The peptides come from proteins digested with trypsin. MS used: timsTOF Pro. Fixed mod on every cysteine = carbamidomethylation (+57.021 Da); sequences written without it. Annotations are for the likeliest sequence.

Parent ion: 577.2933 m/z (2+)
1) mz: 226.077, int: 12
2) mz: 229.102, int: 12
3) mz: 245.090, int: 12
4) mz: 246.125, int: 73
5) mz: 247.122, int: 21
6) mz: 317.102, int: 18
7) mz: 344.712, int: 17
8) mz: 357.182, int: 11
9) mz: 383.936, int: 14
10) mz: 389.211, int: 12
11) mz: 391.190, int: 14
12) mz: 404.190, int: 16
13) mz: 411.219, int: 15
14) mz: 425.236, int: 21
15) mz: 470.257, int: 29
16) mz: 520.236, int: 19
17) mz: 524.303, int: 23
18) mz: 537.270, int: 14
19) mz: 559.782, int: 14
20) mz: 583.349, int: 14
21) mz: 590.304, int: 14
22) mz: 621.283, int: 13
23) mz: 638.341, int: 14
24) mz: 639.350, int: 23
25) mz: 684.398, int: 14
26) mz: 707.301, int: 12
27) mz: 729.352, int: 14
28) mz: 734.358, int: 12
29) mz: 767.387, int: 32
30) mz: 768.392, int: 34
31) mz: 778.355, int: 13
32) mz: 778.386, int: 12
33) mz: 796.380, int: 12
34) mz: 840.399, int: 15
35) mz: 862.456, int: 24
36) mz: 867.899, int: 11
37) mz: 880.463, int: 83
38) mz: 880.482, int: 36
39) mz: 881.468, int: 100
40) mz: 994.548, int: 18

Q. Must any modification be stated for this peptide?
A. No, nothing to report.

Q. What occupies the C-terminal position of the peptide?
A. Lysine, i.e. K.

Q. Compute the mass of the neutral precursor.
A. 1152.572 Da, from (m/z − 1.00728) × 2.

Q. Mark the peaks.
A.
ion	m/z
a2	246.125
y3	411.219
int LLEN	470.257
int ENLY	520.236
y4	524.303
y5	638.341
y6	767.387
y7-H2O	862.456
y7	880.482

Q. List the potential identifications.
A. CLLENLYTK
Probability: 99%

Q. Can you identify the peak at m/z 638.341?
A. That peak, m/z 638.341, is y5: the last 5 residues (NLYTK), charge 1+.

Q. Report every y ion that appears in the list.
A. y3, y4, y5, y6 and y7.